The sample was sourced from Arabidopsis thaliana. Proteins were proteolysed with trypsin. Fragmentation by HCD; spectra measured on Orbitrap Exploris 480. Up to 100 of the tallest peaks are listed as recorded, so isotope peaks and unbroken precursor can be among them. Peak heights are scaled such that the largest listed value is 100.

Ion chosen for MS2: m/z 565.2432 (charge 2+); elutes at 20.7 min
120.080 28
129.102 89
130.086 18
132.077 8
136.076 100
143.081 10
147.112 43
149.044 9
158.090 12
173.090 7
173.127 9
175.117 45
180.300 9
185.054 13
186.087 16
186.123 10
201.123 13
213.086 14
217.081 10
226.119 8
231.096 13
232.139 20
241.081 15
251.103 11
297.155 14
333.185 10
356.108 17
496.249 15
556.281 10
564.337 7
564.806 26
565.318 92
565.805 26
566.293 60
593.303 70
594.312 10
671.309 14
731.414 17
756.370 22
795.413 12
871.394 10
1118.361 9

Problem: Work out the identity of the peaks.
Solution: 175.117 y_1 +R, 232.139 y_2 +G, 333.185 y_3 +T, 496.249 y_4 +Y, 593.303 y_5 +P, 297.155 y_5(2+), 756.370 y_6 +Y, 871.394 y_7 +D, 158.090 y_1-NH3, 241.081 b_2-H2O, 356.108 b_3-H2O, 231.096 a_2, 136.076 Y immonium, 594.312 y_5 13C

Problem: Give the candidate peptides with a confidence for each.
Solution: EEDYPYTGR
Confidence: very high

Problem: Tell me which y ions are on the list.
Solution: y1, y2, y3, y4, y5, y6 and y7.

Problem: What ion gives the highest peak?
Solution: Assignment for m/z 136.076: Y immonium, i.e. the immonium ion of tyrosine.

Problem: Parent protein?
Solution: Probable cysteine protease RD19C (RD19C, Q9SUL1), residues 232 to 240; number of other genes with the same peptide: 2.